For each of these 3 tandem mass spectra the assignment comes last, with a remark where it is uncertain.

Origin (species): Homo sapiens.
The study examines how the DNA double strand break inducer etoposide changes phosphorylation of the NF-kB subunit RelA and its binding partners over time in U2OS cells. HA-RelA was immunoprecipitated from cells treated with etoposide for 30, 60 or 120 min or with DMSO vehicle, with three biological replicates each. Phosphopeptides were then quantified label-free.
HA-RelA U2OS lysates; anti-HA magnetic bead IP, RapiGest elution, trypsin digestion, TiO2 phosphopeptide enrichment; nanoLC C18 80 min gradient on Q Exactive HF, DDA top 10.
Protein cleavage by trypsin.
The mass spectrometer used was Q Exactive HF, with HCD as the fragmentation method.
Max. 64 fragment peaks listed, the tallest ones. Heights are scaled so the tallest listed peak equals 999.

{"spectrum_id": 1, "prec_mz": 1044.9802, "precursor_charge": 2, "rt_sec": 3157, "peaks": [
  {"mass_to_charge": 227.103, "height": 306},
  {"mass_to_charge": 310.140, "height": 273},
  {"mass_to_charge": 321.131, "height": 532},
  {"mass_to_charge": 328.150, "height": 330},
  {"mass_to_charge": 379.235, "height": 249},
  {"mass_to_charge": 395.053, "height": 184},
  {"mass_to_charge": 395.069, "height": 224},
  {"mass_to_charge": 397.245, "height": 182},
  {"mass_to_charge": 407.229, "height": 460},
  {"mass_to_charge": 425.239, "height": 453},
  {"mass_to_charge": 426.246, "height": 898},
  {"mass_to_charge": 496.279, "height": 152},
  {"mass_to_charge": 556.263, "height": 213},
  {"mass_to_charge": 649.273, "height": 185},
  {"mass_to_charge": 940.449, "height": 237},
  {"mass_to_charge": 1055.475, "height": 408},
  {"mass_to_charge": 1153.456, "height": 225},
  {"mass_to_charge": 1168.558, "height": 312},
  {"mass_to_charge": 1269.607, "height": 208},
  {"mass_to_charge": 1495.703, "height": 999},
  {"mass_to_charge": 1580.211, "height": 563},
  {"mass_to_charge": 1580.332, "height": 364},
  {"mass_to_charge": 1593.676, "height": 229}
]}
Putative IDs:
1. [Gln->pyro-Glu]-QISLAPETLDSSGDVS[Phospho]PGPR | 0.80
2. [Gln->pyro-Glu]-QISLAPETLDSS[Phospho]GDVSPGPR | 0.05
3. [Gln->pyro-Glu]-QISLAPETLDS[Phospho]SGDVSPGPR | 0.05
The fragments leave the site open.
Taxon: Homo sapiens
Annotation for the first candidate: 227.103 is internal PE, 310.140 is internal PET-H2O, 328.150 is internal PET, 397.245 is a(4), 407.229 is b(4)-H2O, 425.239 is b(4), 426.246 is y(4), 496.279 is b(5), 556.263 is internal PETLD, 940.449 is y(10)-H3PO4, 1055.475 is y(11)-H3PO4, 1153.456 is y(11), 1168.558 is y(12)-H3PO4, 1269.607 is y(13)-H3PO4, 1495.703 is y(15)-H3PO4, 1593.676 is y(15)

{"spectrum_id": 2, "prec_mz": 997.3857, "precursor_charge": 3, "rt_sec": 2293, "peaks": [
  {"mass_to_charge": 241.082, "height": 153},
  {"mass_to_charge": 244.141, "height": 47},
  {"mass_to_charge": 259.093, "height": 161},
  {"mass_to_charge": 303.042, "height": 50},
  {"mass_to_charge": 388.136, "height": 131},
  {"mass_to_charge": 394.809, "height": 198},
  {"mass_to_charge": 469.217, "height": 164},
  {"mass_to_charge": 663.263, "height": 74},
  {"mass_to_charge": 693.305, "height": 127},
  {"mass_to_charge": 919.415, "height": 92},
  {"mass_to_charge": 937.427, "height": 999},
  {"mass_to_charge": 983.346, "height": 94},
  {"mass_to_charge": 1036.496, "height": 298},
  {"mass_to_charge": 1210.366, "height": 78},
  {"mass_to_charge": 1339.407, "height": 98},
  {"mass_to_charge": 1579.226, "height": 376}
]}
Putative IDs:
1. RSS[Phospho]TS[Phospho]GDTEEEEEEEVVPFSSDEQK | 0.20
2. RSS[Phospho]T[Phospho]SGDTEEEEEEEVVPFSSDEQK | 0.10
3. RSS[Phospho]TSGDT[Phospho]EEEEEEEVVPFSSDEQK | 0.10
4. RSST[Phospho]S[Phospho]GDTEEEEEEEVVPFSSDEQK | 0.10
The fragments leave the site open.
Annotation for the first candidate: 241.082 is internal EE-H2O, 244.141 is b(2), 259.093 is internal EE, 388.136 is internal EEE, 469.217 is y(8)++, 663.263 is internal PFSSDE, 693.305 is y(6), 919.415 is y(8)-H2O, 937.427 is y(8), 983.346 is b(9)-H3PO4, 1036.496 is y(9), 1210.366 is b(10), 1339.407 is b(11)

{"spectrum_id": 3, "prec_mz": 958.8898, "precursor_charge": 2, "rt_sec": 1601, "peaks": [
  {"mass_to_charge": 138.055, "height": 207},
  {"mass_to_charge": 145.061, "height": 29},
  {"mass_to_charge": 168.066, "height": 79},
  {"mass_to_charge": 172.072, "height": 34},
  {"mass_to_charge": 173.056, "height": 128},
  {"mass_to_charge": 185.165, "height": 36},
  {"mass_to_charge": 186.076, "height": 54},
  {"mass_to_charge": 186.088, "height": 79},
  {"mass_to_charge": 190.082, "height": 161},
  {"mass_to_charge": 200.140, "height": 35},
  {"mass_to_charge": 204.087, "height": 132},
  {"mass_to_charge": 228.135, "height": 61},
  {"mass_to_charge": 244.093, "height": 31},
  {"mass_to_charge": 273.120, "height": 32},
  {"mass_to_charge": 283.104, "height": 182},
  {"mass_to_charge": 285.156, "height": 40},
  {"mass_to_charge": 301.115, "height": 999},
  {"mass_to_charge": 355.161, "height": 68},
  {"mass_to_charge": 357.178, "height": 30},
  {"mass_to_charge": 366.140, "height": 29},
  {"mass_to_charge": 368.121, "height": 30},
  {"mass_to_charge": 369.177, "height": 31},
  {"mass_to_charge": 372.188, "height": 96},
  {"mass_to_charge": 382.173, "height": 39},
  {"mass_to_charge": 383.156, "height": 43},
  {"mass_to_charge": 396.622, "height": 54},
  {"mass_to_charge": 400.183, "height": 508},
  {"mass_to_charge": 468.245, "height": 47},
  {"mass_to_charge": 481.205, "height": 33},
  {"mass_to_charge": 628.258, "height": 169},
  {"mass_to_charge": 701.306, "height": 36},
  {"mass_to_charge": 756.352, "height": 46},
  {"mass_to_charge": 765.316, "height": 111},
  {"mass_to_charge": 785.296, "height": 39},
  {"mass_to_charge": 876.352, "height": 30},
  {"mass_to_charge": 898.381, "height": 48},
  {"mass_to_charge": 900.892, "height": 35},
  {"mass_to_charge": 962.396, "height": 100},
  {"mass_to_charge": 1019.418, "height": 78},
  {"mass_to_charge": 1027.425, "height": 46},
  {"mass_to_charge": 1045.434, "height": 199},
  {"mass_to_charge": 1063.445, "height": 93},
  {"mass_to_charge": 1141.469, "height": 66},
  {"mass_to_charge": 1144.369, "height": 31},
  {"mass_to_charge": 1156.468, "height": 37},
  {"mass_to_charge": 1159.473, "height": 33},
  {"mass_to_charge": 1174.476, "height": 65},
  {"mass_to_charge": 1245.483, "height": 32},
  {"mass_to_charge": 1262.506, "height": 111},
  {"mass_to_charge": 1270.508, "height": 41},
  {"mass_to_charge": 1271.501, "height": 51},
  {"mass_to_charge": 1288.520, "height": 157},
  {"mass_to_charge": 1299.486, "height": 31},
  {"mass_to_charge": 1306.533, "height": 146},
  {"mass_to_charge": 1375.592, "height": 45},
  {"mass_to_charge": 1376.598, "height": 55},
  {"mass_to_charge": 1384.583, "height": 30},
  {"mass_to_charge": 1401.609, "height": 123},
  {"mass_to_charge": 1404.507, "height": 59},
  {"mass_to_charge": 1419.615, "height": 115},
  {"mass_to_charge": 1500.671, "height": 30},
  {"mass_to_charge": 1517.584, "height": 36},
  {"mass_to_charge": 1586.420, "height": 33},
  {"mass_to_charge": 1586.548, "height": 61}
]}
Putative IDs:
1. DGQVINETS[Phospho]QHHDDLE | 0.90
2. DGQVINET[Phospho]SQHHDDLE | 0.10
The fragments leave the site open.
Mods: phosphorylation on S9
Taxon: Homo sapiens
Stretches of unproven order: D1-G2, N6-E7, T8-Q10, H12-E16
Annotation for the first candidate: 145.061 is a(2), 173.056 is b(2), 186.088 is internal GQ, 200.140 is internal QV-CO, 228.135 is internal QV, 244.093 is internal NE, 273.120 is a(3), 283.104 is b(3)-H2O, 285.156 is internal GQV, 301.115 is b(3), 357.178 is internal INE, 368.121 is internal HDD, 372.188 is a(4), 382.173 is b(4)-H2O, 383.156 is b(4)-NH3, 400.183 is b(4), 481.205 is internal HDDL, 628.258 is y(5), 756.352 is b(7), 765.316 is y(6), 876.352 is y(7)-NH3, 962.396 is y(8)-H3PO4, 1063.445 is y(9)-H3PO4, 1271.501 is b(11)-H2O, 1306.533 is y(11)-H3PO4, 1404.507 is y(11), 1419.615 is y(12)-H3PO4, 1517.584 is y(12)